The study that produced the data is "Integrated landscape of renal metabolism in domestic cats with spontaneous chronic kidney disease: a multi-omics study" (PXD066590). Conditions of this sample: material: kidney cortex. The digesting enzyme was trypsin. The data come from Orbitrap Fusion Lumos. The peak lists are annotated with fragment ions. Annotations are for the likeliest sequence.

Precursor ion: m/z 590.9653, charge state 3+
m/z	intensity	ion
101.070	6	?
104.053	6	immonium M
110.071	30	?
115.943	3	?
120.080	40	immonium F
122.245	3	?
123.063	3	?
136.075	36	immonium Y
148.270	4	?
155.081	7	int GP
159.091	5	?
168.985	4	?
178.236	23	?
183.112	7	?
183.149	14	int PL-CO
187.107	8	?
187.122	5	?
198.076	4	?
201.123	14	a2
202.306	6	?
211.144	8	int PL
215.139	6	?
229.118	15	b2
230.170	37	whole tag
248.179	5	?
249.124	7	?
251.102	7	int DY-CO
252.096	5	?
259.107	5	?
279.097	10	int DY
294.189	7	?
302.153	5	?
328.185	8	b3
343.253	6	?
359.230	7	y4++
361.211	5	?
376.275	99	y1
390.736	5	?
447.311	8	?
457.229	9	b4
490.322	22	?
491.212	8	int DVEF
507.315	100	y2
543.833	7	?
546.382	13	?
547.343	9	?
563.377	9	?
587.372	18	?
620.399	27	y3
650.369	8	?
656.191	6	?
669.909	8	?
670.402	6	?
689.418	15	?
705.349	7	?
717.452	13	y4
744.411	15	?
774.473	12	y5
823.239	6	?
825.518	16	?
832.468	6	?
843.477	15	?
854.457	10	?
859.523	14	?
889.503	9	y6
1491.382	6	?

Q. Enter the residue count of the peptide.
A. A total of 13 residues.

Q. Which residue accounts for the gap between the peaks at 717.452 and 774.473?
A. The step is 57.021; glycine (G) has residue mass 57.021 and matches it.

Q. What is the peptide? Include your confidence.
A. IDVEFDYDGPLMK[TMT6plex]
How sure: 99%

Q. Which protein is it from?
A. 4-aminobutyrate aminotransferase, mitochondrial (ABAT, A0ABI7WPM3), residues 35 to 47.

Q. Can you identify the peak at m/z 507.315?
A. That's y2 at m/z 507.315, in other words the last 2 residues (MK), charge 1+.

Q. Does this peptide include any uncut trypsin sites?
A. No.

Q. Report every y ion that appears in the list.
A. y1, y2, y3, y4, y5 and y6.